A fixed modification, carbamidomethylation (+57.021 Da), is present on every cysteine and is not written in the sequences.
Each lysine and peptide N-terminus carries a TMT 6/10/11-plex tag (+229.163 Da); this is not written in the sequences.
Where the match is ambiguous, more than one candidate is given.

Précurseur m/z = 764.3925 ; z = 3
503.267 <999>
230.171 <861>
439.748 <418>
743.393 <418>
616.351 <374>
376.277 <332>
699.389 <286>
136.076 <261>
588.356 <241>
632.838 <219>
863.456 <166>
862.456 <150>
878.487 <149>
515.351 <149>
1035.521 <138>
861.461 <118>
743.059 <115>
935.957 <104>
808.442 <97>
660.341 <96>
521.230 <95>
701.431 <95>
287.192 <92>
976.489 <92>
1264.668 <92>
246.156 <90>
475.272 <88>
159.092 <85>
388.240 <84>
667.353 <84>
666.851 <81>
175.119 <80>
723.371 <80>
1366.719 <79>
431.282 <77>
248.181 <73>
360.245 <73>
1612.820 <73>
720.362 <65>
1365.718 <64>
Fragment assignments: y1 +K (376.277); y4 +CWR (878.487); y4^2+ (439.748); y8 (1264.668); y8^2+ (632.838); y9 +T (1365.718); b1 +G (287.192); b2 +T (388.240); b3 +D (503.267); b4 +I (616.351); y2-NH3 (515.351); y3-NH3 (701.431); y4-NH3 (861.461); y5-NH3 (976.489); b5-CH4SO (699.389); b6-CH4SO (862.456); a2 (360.245); a3 (475.272); a4 (588.356); prec-CH4SO^3+ (743.059); Imm-Y (136.076); Imm-W (159.092); intact tag (230.171); y9 isotope (1366.719)
Leading candidate: GTDIM[+15.9949]YTGTLDCWRK
Reliability: very high, 99%
Other contenders: nothing close
Monoisotopic mass: 2290.1492 Da
Precursor mass error: +2.8 ppm
Explained intensity: 75%
Cleavages seen: 8 of 14
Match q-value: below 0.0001
Protein: ADP/ATP translocase 2 (Slc25a5, P51881)
Location: 246-260
Measured neutral mass: 2290.156 Da

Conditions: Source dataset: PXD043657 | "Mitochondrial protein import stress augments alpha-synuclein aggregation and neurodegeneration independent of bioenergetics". organism=Mus musculus. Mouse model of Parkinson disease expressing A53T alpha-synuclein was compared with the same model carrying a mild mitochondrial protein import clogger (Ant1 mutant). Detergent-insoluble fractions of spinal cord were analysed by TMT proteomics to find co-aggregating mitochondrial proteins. Experimental condition: material: spinal cord, Triton X-100 insoluble fraction; extract: 0.5% Triton X-100 insoluble fraction. The digest was prepared with trypsin. The experiment used Orbitrap Fusion Lumos as its mass spectrometer.